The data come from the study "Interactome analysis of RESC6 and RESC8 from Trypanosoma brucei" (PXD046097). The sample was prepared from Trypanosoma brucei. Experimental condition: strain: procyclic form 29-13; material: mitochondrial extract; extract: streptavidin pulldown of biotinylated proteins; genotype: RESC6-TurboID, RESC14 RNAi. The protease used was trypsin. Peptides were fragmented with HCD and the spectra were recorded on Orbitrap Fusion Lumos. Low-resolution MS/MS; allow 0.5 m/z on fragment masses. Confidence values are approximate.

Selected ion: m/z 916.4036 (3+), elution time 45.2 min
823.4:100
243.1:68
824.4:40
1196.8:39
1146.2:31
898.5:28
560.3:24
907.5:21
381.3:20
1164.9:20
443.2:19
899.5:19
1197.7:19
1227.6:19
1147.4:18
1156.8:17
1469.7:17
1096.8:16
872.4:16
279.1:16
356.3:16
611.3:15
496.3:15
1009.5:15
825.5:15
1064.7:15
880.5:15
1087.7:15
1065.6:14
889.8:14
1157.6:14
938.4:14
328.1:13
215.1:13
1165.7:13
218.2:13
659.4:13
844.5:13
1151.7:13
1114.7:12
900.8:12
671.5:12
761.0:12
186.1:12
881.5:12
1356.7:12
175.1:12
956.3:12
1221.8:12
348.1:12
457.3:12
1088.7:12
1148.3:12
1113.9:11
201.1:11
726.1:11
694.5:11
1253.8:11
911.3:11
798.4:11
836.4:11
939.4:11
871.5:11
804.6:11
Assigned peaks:
y2 218.2
y3 381.3
y4 496.3
y5 611.3
y7 823.4
y8 938.4
y9 1009.5
y11 1227.6
y12 1356.7
y13 1469.7
y15++ 872.4
y19++ 1096.8
y20++ 1146.2
y21++ 1196.8
b3 243.1
b4 356.3
b5 457.3
b14++ 761.0
y19-H2O++ 1087.7
a3 215.1
y7 iso1 824.4
Sequence: GGQLTVEM(+15.99)DGHHLEAFADPDDDYAK
Assignment confidence: confident
Molecular formula: C117H171N31O44S
Precursor mass error: +2.6 ppm
Matched intensity: 46%
Backbone bonds with an ion: 15 of 24
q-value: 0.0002
Protein: Cytochrome c oxidase subunit V, putative (Tb09.160.1820, Q38FK9)
Residues: 105-129
Taxon: Trypanosoma brucei
Neutral mass: 2746.189 Da